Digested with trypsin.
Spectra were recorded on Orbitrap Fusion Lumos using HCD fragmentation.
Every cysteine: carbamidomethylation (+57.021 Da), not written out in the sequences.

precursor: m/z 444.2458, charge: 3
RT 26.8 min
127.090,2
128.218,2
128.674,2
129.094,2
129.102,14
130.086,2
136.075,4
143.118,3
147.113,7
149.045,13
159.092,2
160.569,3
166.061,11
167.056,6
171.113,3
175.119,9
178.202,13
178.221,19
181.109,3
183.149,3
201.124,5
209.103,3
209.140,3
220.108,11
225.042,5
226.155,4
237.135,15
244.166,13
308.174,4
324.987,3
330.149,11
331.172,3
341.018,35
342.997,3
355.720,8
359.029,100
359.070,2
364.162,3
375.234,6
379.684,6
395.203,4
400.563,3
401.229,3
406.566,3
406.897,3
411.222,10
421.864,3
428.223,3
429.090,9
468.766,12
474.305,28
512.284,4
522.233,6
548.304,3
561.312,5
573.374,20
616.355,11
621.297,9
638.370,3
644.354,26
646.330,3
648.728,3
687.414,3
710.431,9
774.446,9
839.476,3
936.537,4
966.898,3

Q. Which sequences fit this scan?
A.
1. VHASPEHVVVTR, high, 99%

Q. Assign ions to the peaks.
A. 175.119: y1; 209.140: a2; 237.135: b2; 308.174: b3; 355.720: y6²⁺; 364.162: internal PEH; 375.234: y3; 379.684: b7²⁺; 395.203: b4; 411.222: y11³⁺; 468.766: y8²⁺; 474.305: y4; 512.284: y9²⁺; 573.374: y5; 621.297: b6; 710.431: y6; 839.476: y7; 936.537: y8